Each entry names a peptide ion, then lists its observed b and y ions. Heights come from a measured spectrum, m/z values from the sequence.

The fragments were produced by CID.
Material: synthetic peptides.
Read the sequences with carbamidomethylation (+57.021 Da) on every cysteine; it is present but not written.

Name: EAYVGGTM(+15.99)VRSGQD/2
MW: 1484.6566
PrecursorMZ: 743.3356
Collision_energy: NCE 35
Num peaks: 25
262.103 2 y2
319.125 3 y3
364.150 19 b3
406.157 8 y4
463.219 9 b4
483.719 5 y9^2
512.230 8 y10^2
520.240 5 b5
562.258 60 y5
577.262 9 b6
584.277 4 b11^2
643.296 52 y12^2
661.326 35 y6
676.817 47 b13^2
678.309 8 b7
808.362 11 y7
825.345 10 b8
909.409 7 y8
924.413 16 b9
966.431 30 y9
1023.452 100 y10
1080.514 12 b10
1122.521 18 y11
1167.546 4 b11
1224.568 3 b12

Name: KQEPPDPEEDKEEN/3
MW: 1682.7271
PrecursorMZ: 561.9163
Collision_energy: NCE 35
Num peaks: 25
257.161 2 b2
348.172 4 b6^2
382.159 3 y6^2
386.203 27 b3
396.698 4 b7^2
461.219 31 b8^2
483.256 3 b4
495.207 100 y8^2
519.241 3 y4
525.741 28 b9^2
552.720 1 y9^2
583.254 6 b10^2
601.246 3 y10^2
634.268 13 y5
647.302 4 b11^2
649.773 34 y11^2
695.336 64 b6
711.823 7 b12^2
714.294 4 y12^2
763.310 22 y6
776.344 84 b13^2
778.323 3 y13^2
892.353 2 y7
921.431 4 b8
989.406 3 y8

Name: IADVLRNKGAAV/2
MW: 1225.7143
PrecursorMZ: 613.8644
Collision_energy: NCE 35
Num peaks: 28
185.128 6 b2
189.123 5 y2
300.155 29 b3
317.182 6 y4
358.214 6 y7^2
391.730 5 b7^2
399.224 26 b4
414.756 12 y8^2
445.277 9 y5
455.777 11 b8^2
464.290 100 y9^2
484.288 18 b9^2
512.308 18 b5
519.806 45 b10^2
521.804 59 y10^2
555.325 94 b11^2
557.322 56 y11^2
559.320 33 y6
668.409 20 b6
715.421 24 y7
782.452 14 b7
828.505 32 y8
910.547 52 b8
927.573 11 y9
967.568 8 b9
1038.605 6 b10
1042.600 18 y10
1113.637 3 y11

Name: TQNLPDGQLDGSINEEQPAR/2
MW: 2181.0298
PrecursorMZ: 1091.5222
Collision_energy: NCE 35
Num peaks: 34
343.209 17 y3
344.156 8 b3
457.241 21 b4
471.267 11 y4
600.310 12 y5
608.284 1 y11^2
669.320 7 b6
726.342 1 b7
729.353 13 y6
843.396 41 y7
854.400 18 b8
863.406 68 y16^2
919.948 25 y17^2
956.480 15 y8
967.484 13 b9
976.969 32 y18^2
1043.512 10 y9
1082.511 12 b10
1100.533 55 y10
1139.533 2 b11
1215.560 41 y11
1226.565 3 b12
1328.644 29 y12
1339.649 9 b13
1453.692 4 b14
1456.703 5 y13
1513.724 30 y14
1582.734 4 b15
1628.751 5 y15
1711.777 7 b16
1725.804 100 y16
1838.888 5 y17
1839.836 18 b17
1952.931 2 y18